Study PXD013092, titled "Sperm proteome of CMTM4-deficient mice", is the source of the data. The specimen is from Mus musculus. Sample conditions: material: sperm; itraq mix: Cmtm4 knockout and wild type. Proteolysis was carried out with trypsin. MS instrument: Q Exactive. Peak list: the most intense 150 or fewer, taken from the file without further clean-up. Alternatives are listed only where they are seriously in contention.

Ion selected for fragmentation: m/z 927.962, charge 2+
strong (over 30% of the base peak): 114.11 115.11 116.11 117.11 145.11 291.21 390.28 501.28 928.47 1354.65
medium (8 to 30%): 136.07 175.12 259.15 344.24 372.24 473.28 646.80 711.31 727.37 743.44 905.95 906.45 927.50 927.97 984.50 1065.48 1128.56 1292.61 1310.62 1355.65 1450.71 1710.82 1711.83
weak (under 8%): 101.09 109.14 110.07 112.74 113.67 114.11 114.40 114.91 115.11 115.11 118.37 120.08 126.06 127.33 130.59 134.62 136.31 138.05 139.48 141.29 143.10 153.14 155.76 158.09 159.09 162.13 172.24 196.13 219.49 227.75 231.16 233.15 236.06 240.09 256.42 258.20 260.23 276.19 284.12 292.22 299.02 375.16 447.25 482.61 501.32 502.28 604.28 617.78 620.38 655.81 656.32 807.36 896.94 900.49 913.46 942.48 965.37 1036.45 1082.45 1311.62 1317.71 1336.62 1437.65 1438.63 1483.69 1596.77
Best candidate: (+144.10)-NLEPEWAAAATEVK(+144.10) plus a calcium ion in place of two protons (+37.947 Da), site not determined
Confidence: 90%
Also possible: none found
Source protein: Protein disulfide-isomerase A6 (Pdia6, Q922R8) | Residues: 195-208 | Taxon: Mus musculus | Neutral mass: 1853.909 Da
Peak annotations: 114.11 reporter, 114.11 reporter, 115.11 reporter, 115.11 reporter, 115.11 reporter, 116.11 reporter, 117.11 reporter, 145.11 tag ion, 159.09 W immonium, 231.16 a1, 259.15 b1, 291.21 y1, 292.22 y1 iso1, 344.24 a2, 372.24 b2, 390.28 y2, 473.28 a3, 501.28 b3, 502.28 b3 iso1, 727.37 b5, 913.46 b6, 942.48 y8, 984.50 b7, 1128.56 y9, 1336.62 y11-H2O, 1354.65 y11, 1355.65 y11 iso1, 1483.69 y12, 1596.77 y13